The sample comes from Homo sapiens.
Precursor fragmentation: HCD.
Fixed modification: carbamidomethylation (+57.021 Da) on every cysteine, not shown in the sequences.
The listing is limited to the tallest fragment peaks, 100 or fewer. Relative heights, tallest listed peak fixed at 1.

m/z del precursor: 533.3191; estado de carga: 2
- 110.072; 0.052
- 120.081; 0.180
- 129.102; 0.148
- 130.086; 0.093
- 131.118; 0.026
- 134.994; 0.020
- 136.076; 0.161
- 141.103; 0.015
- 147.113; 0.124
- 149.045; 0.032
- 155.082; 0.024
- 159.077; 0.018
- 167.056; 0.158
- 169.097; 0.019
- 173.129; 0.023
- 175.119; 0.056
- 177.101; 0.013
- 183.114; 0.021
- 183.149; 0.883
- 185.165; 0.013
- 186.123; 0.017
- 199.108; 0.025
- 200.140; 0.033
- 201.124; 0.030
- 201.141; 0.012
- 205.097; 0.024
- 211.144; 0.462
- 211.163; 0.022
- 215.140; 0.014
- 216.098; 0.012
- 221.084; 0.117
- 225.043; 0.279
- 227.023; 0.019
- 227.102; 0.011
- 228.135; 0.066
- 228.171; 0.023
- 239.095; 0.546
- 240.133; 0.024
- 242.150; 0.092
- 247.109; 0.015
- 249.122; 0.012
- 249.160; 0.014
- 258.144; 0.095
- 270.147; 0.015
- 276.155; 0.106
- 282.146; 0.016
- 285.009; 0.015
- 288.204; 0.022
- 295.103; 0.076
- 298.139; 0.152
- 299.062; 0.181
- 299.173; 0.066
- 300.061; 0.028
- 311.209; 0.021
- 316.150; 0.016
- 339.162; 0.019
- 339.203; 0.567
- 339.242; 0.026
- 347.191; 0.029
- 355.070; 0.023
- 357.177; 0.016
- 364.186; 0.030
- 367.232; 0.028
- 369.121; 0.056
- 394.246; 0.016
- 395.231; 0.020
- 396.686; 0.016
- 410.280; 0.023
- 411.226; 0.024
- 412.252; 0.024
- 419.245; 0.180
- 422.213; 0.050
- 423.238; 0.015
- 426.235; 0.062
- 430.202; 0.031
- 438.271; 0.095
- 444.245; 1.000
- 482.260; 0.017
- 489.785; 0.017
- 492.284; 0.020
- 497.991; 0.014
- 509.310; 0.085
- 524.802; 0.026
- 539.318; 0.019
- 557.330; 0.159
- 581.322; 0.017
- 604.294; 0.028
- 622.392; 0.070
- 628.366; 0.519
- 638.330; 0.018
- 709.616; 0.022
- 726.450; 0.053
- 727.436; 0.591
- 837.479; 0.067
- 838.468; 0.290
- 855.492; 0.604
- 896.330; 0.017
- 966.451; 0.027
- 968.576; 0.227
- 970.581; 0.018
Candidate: PLQVALPAEK
Reliability: confident, 99%
Competing matches: none
Modifications: none | Monoisotopic mass: 1064.6230 Da | Matched intensity: 70% | Bond coverage: 9 of 9 | Stretches of unproven order: none
Marked peaks: 129.10 y1-18, 130.09 y1-17, 141.10 internal PA-28, 147.11 y1, 169.10 internal PA, 183.15 a2, 200.14 internal QV-28, 201.14 internal QV-28 13C, 211.14 b2, 228.14 internal QV, 242.15 internal LQ, 258.14 y2-18, 276.16 y2, 298.14 internal PAE, 299.17 internal QVA, 311.21 a3, 339.20 b3, 347.19 y3, 411.23 internal LPAE, 412.25 internal LQVA, 419.25 y8-18^2, 426.24 y4-18, 438.27 b4, 444.25 y4, 492.28 b5-17, 509.31 b5, 524.80 precursor-17^2, 539.32 y5-18, 557.33 y5, 622.39 b6, 628.37 y6, 727.44 y7, 837.48 y8-18, 838.47 y8-17, 855.49 y8, 968.58 y9